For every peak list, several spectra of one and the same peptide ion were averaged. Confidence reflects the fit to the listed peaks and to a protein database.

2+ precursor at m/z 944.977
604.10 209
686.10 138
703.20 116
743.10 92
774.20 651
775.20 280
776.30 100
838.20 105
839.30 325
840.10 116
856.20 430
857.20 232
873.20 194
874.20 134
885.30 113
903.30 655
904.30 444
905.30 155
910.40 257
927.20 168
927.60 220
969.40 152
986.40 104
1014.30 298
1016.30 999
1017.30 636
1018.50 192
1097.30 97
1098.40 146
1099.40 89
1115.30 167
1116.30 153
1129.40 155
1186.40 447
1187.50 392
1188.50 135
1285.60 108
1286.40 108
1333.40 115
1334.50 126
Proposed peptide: VINDNFGIIEGLM[Oxidation]TTVH
Assignment confidence: high, 99%
Other contenders: n/a
PTMs: oxidation on M13; Calculated monoisotopic mass: 1887.9400 Da; Taxon: Escherichia coli; Residues whose order the peaks leave open: V1-I2, N3-N5, G11-L12, M13-H17
Assigned peaks:
604.10 209 y5
686.10 138 b6-NH3
703.20 116 b6
743.10 92 b7-NH3
774.20 651 y7
775.20 280 y7 iso1
776.30 100 n/a
838.20 105 n/a
839.30 325 y15^2+
840.10 116 n/a
856.20 430 b8-NH3
857.20 232 b8-NH3 iso1
873.20 194 b8
874.20 134 b8 iso1
885.30 113 n/a
903.30 655 y8
904.30 444 y8 iso1
905.30 155 n/a
910.40 257 n/a
927.20 168 n/a
927.60 220 n/a
969.40 152 b9-NH3
986.40 104 b9
1014.30 298 n/a
1016.30 999 y9
1017.30 636 y9 iso1
1018.50 192 n/a
1097.30 97 b10-H2O
1098.40 146 b10-NH3
1099.40 89 b10-NH3 iso1
1115.30 167 b10
1116.30 153 n/a
1129.40 155 y10
1186.40 447 y11
1187.50 392 y11 iso1
1188.50 135 n/a
1285.60 108 b12
1286.40 108 b12 iso1
1333.40 115 y12
1334.50 126 n/a

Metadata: Source organism: Escherichia coli. Fragment ions were generated by CID. MS2 resolution: low (0.5 m/z tolerance).